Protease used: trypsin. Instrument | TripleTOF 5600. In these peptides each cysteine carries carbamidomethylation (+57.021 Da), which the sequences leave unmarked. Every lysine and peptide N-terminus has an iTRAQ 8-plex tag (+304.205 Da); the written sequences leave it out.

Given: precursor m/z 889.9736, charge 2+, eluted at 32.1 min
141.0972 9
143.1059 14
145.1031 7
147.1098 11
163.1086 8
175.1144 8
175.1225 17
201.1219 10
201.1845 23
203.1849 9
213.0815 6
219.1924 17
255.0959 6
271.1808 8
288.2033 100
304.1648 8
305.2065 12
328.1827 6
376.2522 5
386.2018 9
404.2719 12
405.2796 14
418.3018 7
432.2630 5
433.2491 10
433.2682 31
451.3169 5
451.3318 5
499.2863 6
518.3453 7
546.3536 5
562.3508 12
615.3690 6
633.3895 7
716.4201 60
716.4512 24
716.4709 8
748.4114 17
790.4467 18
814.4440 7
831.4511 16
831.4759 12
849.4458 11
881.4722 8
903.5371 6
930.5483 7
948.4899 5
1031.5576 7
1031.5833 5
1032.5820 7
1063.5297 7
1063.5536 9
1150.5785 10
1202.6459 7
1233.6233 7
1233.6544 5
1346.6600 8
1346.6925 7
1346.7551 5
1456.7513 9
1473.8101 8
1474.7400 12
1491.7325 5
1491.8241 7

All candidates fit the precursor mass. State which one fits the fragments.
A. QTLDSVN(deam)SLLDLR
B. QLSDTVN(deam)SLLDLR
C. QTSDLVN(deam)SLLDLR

Final answer: B, QLSDTVN(deam)SLLDLR. Number of matched b and y ions: 11 for A, 16 for B and 11 for C.

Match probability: 99%
Peaks accounted for:
ion	m/z
y2	288.2033
y6	716.4201
b1	433.2682
b4	748.4114
y1	175.1225
y7	831.4511
a1	405.2796
intact tag	305.2065
b11-NH3	1474.7400
b5	849.4458
internal-LS	201.1219
b8	1150.5785
y3-NH3	386.2018
b7	1063.5536
b11-H2O	1473.8101
y2-NH3	271.1808
precursor-NH3^2	881.4722
y8	930.5483
y11	1233.6233
b3	633.3895
a2	518.3453
y12	1346.6925
y7-NH3	814.4440
b11	1491.8241
b3-H2O	615.3690
y4-NH3	499.2863
y9	1031.5833
b2	546.3536